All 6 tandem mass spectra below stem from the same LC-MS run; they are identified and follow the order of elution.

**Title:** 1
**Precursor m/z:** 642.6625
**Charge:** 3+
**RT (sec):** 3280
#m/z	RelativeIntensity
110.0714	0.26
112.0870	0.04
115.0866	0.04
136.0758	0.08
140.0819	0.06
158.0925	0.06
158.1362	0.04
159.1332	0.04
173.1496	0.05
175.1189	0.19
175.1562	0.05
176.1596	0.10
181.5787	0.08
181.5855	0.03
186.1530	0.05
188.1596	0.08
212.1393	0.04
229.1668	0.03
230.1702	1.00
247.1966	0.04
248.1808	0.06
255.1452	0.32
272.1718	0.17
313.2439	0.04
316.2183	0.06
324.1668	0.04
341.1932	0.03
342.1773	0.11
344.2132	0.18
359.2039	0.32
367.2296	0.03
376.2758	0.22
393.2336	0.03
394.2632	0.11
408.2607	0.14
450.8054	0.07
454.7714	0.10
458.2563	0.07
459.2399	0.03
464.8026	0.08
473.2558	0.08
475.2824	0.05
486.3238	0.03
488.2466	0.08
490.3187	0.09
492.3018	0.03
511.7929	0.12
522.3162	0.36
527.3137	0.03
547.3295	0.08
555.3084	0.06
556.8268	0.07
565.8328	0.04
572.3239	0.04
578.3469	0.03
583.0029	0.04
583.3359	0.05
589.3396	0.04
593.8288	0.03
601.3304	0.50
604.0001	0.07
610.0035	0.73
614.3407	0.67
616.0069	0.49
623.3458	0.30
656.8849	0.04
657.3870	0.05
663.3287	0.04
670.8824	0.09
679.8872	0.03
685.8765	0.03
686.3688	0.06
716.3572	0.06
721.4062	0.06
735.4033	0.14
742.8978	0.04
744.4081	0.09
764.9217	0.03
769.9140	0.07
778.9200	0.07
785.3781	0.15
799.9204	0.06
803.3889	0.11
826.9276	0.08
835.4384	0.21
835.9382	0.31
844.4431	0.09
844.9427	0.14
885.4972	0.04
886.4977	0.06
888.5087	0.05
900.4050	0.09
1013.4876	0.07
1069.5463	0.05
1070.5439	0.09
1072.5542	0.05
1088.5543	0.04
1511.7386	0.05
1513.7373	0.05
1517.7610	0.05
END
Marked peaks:
y1 +R	175.12
y2 +P	272.17
y3 +S	359.20
y4 +E	488.25
y5 +I	601.33
y6 +D	716.36
b1 +[TMT6plex]-N	344.21
b2 +N	458.26
b3^2 +K[TMT6plex]	408.26
b4^2 +L	464.80
b5^2 +D	522.32
b7^2 +S[Phospho]D	663.33
y1-17	158.09
y2-17	255.15
y3-18	341.19
y3-17	342.18
y7-98	785.38
y8-98	900.41
y9-98	1013.49
y10-98^2	685.88
y11-98^2	742.90
b6-98^2	556.83
b7-98^2	614.34
b8-98^2	670.88
b9-98^2	735.40
b10-98^2	778.92
a1	316.22
precursor-98^3	610.00
Imm-R-17	112.09
tag ion	230.17
Interpretation: [TMT6plex]-NNK[TMT6plex]LDS[Phospho]DIESPR, secure, 99%

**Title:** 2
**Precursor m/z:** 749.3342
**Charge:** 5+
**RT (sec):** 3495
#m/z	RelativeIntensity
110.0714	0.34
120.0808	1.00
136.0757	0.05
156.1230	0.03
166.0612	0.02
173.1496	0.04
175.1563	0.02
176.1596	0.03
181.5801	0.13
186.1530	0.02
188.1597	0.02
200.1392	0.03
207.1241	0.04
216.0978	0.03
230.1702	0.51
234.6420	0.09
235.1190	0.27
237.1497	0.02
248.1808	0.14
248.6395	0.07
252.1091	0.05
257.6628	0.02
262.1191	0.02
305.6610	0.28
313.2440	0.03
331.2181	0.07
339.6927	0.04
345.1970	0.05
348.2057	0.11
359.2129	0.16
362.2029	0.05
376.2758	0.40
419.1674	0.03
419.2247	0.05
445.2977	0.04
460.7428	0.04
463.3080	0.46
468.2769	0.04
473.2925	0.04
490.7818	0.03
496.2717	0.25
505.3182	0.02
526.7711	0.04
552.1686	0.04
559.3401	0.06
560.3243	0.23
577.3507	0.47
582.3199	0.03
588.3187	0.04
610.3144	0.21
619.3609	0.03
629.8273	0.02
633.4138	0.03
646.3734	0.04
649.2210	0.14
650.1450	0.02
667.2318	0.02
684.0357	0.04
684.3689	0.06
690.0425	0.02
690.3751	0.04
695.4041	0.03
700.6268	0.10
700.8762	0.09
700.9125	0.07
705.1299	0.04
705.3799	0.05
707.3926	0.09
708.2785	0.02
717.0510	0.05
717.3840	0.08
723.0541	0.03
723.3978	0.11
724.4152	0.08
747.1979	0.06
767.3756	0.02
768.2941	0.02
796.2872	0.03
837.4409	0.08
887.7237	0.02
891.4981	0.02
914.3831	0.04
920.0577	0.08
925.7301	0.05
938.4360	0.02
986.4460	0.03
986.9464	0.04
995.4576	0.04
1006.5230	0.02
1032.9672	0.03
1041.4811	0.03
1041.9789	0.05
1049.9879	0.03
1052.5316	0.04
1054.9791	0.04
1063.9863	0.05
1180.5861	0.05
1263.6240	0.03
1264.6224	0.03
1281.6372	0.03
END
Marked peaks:
y1 +K[TMT6plex]	376.28
y2 +S	463.31
y3 +N	577.35
y4 +F	724.42
b1 +[TMT6plex]-E	359.21
b2 +H	496.27
b2^2	248.64
b3 +N	610.31
b3^2	305.66
b4 +I	723.40
b4^2	362.20
b5 +N	837.44
b5^2	419.22
b7 +TN	1052.53
b7^2	526.77
b8 +Q	1180.59
b9 +T	1281.64
y2-18	445.30
y3-18	559.34
y3-17	560.32
y4-17	707.39
b6-18^2	460.74
b9-18	1263.62
b9-17	1264.62
b15-17^2	986.45
b16-17^2	1054.98
a1	331.22
a2	468.28
a3	582.32
a4	695.40
int(HP-28)	207.12
int(NT)	216.10
int(HP)	235.12
int(HN)	252.11
int(FN)	262.12
int(PHS[Phospho]DDD)	747.20
Imm-H	110.07
Imm-F	120.08
tag ion	230.17
b15-17^2 13C	986.95
Interpretation: [TMT6plex]-EHNINTNQTHNNNNNHPHS[Phospho]DDDFFNSK[TMT6plex], probable, 85%

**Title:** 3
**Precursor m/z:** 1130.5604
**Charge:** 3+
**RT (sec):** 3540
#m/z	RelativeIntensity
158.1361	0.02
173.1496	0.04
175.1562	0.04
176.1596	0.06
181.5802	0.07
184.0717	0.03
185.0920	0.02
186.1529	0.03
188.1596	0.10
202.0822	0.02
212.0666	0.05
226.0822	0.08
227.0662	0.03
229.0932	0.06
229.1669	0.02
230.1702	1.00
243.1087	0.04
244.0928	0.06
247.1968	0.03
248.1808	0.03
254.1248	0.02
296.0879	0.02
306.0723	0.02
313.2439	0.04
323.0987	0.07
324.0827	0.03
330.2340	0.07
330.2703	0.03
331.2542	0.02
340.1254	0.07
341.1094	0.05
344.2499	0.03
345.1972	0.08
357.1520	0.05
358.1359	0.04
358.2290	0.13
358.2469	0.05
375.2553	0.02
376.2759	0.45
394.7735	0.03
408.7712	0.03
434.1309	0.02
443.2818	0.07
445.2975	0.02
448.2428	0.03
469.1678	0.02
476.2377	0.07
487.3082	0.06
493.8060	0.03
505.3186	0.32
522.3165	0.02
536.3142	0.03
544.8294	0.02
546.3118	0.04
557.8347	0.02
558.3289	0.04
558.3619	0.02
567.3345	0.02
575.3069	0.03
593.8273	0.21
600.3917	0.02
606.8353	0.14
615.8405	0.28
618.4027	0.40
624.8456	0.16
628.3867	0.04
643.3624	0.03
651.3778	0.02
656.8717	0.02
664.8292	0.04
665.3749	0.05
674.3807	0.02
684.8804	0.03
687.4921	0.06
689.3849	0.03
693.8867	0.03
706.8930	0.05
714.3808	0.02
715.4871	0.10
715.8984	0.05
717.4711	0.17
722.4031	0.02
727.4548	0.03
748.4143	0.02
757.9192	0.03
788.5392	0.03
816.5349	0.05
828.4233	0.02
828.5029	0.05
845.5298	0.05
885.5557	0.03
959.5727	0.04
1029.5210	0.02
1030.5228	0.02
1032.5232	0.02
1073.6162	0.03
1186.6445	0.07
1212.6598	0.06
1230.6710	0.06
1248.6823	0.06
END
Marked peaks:
y1 +K[TMT6plex]	376.28
y2 +E	505.32
y3 +L	618.40
y4 +V	717.47
y5 +Q	845.53
y6 +N	959.57
y7 +N	1073.62
b1 +[TMT6plex]-Q	358.23
b2 +K[TMT6plex]	715.49
b2^2	358.25
b3 +T	816.53
b3^2	408.77
b7^2	664.83
y2-18	487.31
y3-18	600.39
y5-17	828.50
b4-98	885.56
b4-98^2	443.28
b5-98^2	493.81
b6-98^2	558.33
b7-98	1230.67
b7-98^2	615.84
b8-98^2	665.37
b9-98^2	715.90
a1	330.23
a2	687.49
a3	788.54
int(SN-18)	184.07
int(SN)	202.08
int(NE-18)	226.08
int(NN)	229.09
int(NQ)	243.11
int(NE)	244.09
int(NEN-18)	340.13
int(NNQ)	357.15
int(NEN)	358.14
tag ion	230.17
Interpretation: [TMT6plex]-QK[TMT6plex]TS[Phospho]TEDVTTSNENNENNQVLEK[TMT6plex], probable, 90%; [TMT6plex]-QK[TMT6plex]TST[Phospho]EDVTTSNENNENNQVLEK[TMT6plex], outside chance, 5%

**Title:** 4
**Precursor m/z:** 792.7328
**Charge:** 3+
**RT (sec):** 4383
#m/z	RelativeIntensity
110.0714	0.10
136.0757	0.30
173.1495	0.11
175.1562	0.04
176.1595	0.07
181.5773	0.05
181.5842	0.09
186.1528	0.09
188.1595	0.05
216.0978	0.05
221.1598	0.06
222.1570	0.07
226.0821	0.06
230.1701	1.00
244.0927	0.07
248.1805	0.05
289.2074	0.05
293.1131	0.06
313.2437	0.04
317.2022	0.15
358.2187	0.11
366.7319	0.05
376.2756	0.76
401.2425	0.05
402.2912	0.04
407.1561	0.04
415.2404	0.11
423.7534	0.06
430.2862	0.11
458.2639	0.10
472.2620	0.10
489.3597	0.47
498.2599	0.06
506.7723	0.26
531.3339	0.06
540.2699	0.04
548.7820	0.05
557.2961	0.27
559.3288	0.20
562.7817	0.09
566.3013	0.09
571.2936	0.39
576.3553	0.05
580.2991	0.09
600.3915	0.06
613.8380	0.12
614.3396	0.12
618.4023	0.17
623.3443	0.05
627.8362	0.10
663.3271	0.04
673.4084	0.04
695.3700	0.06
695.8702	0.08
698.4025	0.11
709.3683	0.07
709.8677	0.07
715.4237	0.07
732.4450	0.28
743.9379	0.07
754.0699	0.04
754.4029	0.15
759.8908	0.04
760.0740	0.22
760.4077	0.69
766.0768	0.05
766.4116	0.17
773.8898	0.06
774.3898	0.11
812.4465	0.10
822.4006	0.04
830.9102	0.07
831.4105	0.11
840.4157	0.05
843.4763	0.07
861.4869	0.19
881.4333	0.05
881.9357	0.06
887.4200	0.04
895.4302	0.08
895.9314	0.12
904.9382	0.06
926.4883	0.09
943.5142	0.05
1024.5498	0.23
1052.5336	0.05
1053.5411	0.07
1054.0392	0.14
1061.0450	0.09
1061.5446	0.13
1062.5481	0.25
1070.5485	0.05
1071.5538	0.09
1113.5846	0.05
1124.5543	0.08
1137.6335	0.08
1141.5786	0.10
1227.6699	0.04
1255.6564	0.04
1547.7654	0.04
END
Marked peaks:
y1 +K[TMT6plex]	376.28
y2 +L	489.36
y3 +E	618.40
y4 +N	732.45
y5 +E	861.49
y6 +Y	1024.55
y7 +I	1137.63
b1 +[TMT6plex]-S	317.20
b2 +L	430.29
b3 +E	559.33
b4 +R	715.42
b4^2	358.22
b5^2 +N	415.24
b6 +N	943.51
b6^2	472.26
y3-18	600.39
y5-18	843.48
b4-17	698.40
b5-17	812.45
b6-17	926.49
b7-98^2	506.77
b8-98	1141.58
b8-98^2	571.29
b9-98^2	627.84
b10-98^2	709.37
b11-98^2	773.89
b12-98^2	830.91
b13-98^2	895.43
a1	289.21
a2	402.29
a3	531.33
precursor-98^3	760.07
int(EN-28)	216.10
int(EN-18)	226.08
int(EN)	244.09
int(YE)	293.11
int(YEN)	407.16
Imm-Y	136.08
tag ion	230.17
b10-98^2 13C	709.87
b12-98^2 13C	831.41
b13-98^2 13C	895.93
Interpretation: [TMT6plex]-SLERNNS[Phospho]EIYENELK[TMT6plex], secure, 99%

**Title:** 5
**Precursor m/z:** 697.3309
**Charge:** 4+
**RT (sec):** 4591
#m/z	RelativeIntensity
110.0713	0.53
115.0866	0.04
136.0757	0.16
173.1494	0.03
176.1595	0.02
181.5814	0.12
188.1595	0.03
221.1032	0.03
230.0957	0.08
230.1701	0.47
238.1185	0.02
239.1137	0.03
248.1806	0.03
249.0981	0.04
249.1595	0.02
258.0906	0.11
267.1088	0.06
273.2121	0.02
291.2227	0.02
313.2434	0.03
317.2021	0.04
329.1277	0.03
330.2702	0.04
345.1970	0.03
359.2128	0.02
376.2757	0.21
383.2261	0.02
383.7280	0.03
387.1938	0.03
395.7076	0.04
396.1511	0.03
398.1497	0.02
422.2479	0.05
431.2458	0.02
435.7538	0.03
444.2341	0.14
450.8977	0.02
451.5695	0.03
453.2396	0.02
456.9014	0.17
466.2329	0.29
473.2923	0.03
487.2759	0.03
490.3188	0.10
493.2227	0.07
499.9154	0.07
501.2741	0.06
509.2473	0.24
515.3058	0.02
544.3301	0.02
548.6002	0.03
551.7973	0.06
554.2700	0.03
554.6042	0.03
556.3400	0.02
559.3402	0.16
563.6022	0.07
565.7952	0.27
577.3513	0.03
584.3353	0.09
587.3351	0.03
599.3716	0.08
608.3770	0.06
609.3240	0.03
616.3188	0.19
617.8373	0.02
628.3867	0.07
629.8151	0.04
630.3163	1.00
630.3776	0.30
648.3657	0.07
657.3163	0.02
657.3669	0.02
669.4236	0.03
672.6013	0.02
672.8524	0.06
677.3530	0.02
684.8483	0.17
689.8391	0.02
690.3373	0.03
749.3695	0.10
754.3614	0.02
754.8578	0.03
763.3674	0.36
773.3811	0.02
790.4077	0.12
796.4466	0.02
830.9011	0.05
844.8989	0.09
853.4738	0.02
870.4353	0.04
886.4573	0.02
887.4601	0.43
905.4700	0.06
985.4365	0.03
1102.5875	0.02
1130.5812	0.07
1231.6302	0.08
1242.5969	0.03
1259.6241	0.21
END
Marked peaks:
y1 +K[TMT6plex]	376.28
y2 +N	490.32
y3 +S[Phospho]	657.32
y6 +PC[Carbamidomethyl]A	985.44
y6^2	493.22
b1 +[TMT6plex]-E	359.21
b5^2	435.75
b6^2 +M	501.27
b7 +E	1130.58
b7^2	565.80
b8 +E	1259.62
b8^2	630.32
b9^3 +H	466.23
b10^2 +E	763.37
b10^3	509.25
b11^2 +Y	844.90
b11^3	563.60
y2-17	473.29
y3-98	559.34
y4-98	630.38
y5-98	790.41
y5-98^2	395.71
y6-98	887.46
y6-98^2	444.23
b5-17	853.47
b8-17	1242.60
b9-18^2	689.84
b9-17^2	690.34
b10-18^2	754.36
b10-17^2	754.86
a7	1102.59
a8	1231.63
int(PC[Carbamidomethyl]-28)	230.10
int(EH-28)	239.11
int(EH-18)	249.10
int(PC[Carbamidomethyl])	258.09
int(EH)	267.11
int(PC[Carbamidomethyl]A)	329.13
int(EEH)	396.15
Imm-H	110.07
Imm-Y	136.08
tag ion	230.17
Interpretation: [TMT6plex]-ERIQNMEEHEYIPC[Carbamidomethyl]AS[Phospho]NK[TMT6plex], secure, 99%

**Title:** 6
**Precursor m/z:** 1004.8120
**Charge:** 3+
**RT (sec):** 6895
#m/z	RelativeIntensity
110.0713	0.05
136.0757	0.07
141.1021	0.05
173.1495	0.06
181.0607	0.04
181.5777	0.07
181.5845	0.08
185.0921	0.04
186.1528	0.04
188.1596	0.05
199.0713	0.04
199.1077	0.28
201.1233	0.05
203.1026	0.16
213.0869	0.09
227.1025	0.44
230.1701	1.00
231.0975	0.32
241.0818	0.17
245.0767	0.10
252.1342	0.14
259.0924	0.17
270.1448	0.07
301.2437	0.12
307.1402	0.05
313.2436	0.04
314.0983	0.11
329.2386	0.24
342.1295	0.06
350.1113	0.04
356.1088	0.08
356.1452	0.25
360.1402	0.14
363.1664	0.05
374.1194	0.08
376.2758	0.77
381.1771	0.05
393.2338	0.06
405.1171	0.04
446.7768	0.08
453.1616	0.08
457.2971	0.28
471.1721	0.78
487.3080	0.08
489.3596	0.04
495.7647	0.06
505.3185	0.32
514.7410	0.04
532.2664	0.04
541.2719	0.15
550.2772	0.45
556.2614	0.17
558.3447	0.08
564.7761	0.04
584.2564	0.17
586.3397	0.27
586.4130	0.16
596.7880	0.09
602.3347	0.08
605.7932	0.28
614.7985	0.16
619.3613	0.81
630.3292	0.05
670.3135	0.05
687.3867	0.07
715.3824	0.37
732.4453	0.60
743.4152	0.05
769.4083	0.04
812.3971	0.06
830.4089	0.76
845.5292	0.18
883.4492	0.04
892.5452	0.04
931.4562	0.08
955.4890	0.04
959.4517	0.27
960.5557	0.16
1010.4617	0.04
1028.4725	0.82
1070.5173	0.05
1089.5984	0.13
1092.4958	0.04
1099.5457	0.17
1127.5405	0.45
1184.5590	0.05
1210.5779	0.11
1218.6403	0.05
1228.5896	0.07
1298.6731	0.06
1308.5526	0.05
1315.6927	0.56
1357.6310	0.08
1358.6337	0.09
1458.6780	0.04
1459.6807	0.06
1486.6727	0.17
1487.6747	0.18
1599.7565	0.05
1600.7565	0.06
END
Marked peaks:
y1 +K[TMT6plex]	376.28
y2 +E	505.32
y3 +N	619.36
y4 +I	732.45
y5 +I	845.53
y6 +D	960.56
y7 +E	1089.60
y8 +E	1218.64
y9 +P	1315.69
b1 +[TMT6plex]-V	329.24
b2 +Q	457.30
b3 +E	586.34
b4 +E	715.38
b5 +D	830.41
b6 +E	959.45
y2-18	487.31
y3-17	602.33
y9-17	1298.67
b5-18	812.40
b7-98	1028.47
b8-98	1127.54
b9-98	1228.59
b9-18	1308.55
b10-98	1357.63
b11-98	1486.67
b12-98	1599.76
a1	301.24
a3	558.34
a4	687.39
a6	931.46
int(PE-28)	199.11
int(VT)	201.12
int(TE-28)	203.10
int(TE-18)	213.09
int(PE)	227.10
int(TE)	231.10
int(EE-18)	241.08
int(ED)	245.08
int(EE)	259.09
int(TEE-18)	342.13
int(EED-18)	356.11
int(PEE)	356.15
int(TEE)	360.14
int(EED)	374.12
int(PEED)	471.17
int(PEEDI)	584.26
tag ion	230.17
b10-98 13C	1358.63
b11-98 13C	1487.67
b12-98 13C	1600.76
Interpretation: [TMT6plex]-VQEEDES[Phospho]VTEELPEEDIINEK[TMT6plex], secure, 99%

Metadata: Taxonomy: Plasmodium falciparum 3D7. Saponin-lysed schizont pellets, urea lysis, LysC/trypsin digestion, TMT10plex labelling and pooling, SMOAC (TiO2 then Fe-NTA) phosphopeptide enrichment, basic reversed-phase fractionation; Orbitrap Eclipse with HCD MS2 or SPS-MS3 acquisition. The sample: strain: 3D7 DiCre PP7-HA:loxP; material: schizonts (saponin-lysed parasite pellet); medium: RPMI 1640 with Albumax II in human erythrocytes; extract: SMOAC phosphopeptide enrichment, basic reversed-phase fractionation; tmt channels: vehicle (DMSO) vs rapamycin-induced PP7 disruption, 5 each; fraction: fraction 4. Proteins were cut into peptides with trypsin. Acquisition details: instrument Orbitrap Eclipse, fragmentation HCD.